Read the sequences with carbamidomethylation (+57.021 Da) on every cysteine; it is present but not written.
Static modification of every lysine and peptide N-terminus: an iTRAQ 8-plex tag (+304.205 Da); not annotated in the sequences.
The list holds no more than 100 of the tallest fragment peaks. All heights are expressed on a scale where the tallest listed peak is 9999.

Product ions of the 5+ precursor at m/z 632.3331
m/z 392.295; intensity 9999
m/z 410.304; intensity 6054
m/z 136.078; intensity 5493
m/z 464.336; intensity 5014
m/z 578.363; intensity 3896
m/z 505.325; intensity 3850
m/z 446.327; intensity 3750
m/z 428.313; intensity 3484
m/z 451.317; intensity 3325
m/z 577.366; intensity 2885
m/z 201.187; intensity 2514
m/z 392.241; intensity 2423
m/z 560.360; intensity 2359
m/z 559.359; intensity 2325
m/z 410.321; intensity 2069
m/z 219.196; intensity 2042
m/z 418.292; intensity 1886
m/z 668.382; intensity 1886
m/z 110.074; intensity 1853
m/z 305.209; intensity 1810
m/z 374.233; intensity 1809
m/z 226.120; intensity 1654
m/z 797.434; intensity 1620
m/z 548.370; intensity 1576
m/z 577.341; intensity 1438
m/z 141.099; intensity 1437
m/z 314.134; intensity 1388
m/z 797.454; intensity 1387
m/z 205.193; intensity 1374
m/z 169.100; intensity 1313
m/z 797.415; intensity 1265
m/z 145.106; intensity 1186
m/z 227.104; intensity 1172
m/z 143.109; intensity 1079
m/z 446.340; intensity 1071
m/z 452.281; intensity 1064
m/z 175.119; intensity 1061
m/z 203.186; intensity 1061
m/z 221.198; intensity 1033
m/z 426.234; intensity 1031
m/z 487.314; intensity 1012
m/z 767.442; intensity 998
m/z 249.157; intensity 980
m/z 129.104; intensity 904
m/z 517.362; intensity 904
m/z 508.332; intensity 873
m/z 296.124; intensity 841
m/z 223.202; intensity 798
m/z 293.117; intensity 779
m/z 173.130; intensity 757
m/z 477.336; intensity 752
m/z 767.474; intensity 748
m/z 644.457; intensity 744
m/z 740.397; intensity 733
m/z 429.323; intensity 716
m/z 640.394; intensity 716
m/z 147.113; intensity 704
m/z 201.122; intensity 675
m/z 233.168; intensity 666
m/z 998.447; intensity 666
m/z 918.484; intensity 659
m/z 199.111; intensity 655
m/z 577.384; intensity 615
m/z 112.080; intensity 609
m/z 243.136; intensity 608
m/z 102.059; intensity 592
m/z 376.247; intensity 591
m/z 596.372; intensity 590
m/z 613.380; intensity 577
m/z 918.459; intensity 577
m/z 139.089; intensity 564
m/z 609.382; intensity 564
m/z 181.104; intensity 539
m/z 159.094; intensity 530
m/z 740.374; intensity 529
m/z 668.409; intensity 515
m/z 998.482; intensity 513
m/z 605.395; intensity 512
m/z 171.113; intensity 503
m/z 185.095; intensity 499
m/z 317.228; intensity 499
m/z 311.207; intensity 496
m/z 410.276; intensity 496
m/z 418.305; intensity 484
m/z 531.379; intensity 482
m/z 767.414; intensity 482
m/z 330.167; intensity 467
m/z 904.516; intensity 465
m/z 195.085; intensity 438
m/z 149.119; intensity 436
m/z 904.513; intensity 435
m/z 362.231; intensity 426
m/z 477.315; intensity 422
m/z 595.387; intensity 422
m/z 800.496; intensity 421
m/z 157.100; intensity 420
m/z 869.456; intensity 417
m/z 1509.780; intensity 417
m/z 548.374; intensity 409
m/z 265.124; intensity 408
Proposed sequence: SLYEPAGLSPESLEYIEAHGTGTK
Probability: 0.90
Molecular formula: C127[13C]14H221N33[15N]2O46
Monoisotopic mass: 3156.6440 Da
Error: -4.7 ppm
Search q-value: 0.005
Peak assignments: immonium Y at 136.078 | b2 at 505.325 | y1 at 451.317 | b1 at 392.241 | b3 at 668.382 | immonium H at 110.074 | whole tag at 305.209 | b4 at 797.434 | b2-H2O at 487.314 | y5 at 767.442 | a2 at 477.336 | a3 at 640.394 | y3 at 609.382 | y6 at 904.516 | y11 at 1509.780

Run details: Source species: Felis catus. Sample conditions: time: 7 days post-infection. The proteins underwent trypsin digestion. Data were collected on TripleTOF 5600.